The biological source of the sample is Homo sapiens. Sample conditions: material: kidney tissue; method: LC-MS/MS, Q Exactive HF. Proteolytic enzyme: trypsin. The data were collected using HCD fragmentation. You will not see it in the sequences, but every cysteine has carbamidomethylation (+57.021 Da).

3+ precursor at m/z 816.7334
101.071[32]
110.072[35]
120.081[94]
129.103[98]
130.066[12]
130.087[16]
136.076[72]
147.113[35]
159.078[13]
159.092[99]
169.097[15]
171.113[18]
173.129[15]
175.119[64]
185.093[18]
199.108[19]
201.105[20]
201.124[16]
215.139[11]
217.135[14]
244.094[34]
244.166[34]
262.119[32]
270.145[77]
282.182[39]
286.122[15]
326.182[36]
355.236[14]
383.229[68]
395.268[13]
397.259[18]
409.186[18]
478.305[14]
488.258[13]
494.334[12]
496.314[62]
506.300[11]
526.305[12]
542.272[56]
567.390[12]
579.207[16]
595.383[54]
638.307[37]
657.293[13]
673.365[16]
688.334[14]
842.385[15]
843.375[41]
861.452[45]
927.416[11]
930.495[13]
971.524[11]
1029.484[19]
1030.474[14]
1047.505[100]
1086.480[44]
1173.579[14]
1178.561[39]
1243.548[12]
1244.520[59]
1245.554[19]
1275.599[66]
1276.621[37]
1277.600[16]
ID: TPALIVYGDQDPMGQ(deam)TSFEHLK (0.99)
Mods: deamidation on Q15
Formula: C109H166N26O36S
Theoretical neutral mass: 2447.1679 Da
Mass error: +4.3 ppm
Bond coverage: 14 of 21
Protein match: Putative protein-lysine deacylase ABHD14B (ABHD14B, Q96IU4)
Protein's organism: Homo sapiens
Observed mass: 2447.178 Da
Explained peaks:
101.071,imm(Q)
110.072,imm(H)
120.081,imm(F)
129.103,y1-H2O+
130.087,y1-NH3+
136.076,imm(Y)
147.113,y1+
169.097,int PA
171.113,a2+
199.108,b2+
244.094,int DQ
270.145,b3+
282.182,int PAL
286.122,int PMG
355.236,a4+
383.229,b4+
395.268,int PALI
397.259,y3+
478.305,b5-H2O+
494.334,int PALIV
496.314,b5+
526.305,y4+
567.390,a6+
595.383,b6+
638.307,y11++
673.365,y5+
861.452,y7+
927.416,y16++
930.495,b9+
1030.474,y9-NH3+
1047.505,y9+
1086.480,b20-NH3++
1173.579,b11+
1178.561,y10+
1275.599,y11+